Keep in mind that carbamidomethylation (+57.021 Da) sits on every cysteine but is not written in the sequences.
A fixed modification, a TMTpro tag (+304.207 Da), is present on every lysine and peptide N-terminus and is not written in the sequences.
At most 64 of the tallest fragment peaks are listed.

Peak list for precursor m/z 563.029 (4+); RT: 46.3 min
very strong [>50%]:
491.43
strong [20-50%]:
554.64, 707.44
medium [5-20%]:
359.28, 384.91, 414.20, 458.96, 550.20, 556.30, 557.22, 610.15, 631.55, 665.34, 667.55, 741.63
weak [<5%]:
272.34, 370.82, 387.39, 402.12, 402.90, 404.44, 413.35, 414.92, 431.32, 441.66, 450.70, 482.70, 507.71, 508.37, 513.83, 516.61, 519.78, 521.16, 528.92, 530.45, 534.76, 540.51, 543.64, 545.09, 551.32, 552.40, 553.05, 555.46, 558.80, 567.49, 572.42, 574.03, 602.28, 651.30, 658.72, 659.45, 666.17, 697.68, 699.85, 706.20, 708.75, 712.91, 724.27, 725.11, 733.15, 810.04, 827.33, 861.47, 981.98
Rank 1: VLNHGYDDDNHDYIVR
Est. probability: 0.99
Other contenders: none in contention
Molecular formula: C92[13C]7H146N26[15N]2O32
Calculated monoisotopic mass: 2248.0833 Da
Backbone bonds with an ion: 6 of 15
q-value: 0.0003
Organism: Homo sapiens
Order not shown by the fragments: V1-H4, Y6-D9, Y13-R16
Fragment annotation:
458.96  y7^2+
665.34  y5
667.55  b9^2+
741.63  y12^2+
550.20  y4
712.91  y11^2+
666.17  y5 isotope
724.27  b10^2+

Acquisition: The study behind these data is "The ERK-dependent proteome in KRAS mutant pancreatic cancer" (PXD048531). The sample originates from Homo sapiens. The sample: material: cultured cells; health: pancreatic ductal adenocarcinoma (KRAS mutant); extract: total peptides (global proteome); multiplexed conditions: SCH772984 1 uM vs vehicle (DMSO), 1 h and 24 h; fraction: 8. Peptides were generated by digestion with trypsin. Instrument: Orbitrap Fusion Lumos, CID. Fragment masses are of low resolution, good to about 0.5 m/z.